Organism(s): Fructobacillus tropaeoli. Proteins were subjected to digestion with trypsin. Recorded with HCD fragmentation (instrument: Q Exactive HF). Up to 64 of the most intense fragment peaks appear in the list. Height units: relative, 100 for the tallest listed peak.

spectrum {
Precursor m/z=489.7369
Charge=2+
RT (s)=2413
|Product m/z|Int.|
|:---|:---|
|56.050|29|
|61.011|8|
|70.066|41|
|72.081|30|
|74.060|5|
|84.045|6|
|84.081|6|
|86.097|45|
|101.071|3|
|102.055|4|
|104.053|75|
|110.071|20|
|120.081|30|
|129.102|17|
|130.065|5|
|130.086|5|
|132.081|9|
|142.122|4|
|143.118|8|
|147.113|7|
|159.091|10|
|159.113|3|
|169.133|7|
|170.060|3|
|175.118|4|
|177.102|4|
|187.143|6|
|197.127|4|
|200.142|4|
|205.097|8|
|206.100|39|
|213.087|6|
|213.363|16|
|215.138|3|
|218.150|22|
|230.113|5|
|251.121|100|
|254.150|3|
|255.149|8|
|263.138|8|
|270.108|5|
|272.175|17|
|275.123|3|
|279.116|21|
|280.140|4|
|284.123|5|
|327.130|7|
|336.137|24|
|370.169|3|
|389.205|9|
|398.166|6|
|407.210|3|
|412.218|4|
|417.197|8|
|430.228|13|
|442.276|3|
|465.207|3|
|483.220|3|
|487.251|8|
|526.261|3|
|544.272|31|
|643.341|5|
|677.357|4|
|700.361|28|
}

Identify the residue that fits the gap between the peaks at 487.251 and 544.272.
Here the gap is 57.021, a match for glycine (G) with its residue mass of 57.021.

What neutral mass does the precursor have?
That works out to 977.459 Da: (m/z − 1.00728) × 2.

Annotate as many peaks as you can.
{"147.113": "y1", "218.150": "y2", "430.228": "y4", "487.251": "y5", "544.272": "y6", "643.341": "y7", "700.361": "y8", "279.116": "b2", "336.137": "b3", "129.102": "y1-18", "130.086": "y1-17", "412.218": "y4-18", "526.261": "y6-18", "417.197": "b4-18", "251.121": "a2", "177.102": "internal-FG-28", "205.097": "internal-FG", "213.087": "internal-PD", "270.108": "internal-GPD", "284.123": "internal-PDA", "327.130": "internal-GGPD", "70.066": "P immonium", "72.081": "V immonium", "84.081": "K-17 immonium", "104.053": "M immonium", "120.081": "F immonium"}

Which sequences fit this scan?
1. MFGVGGPDAK: 0.90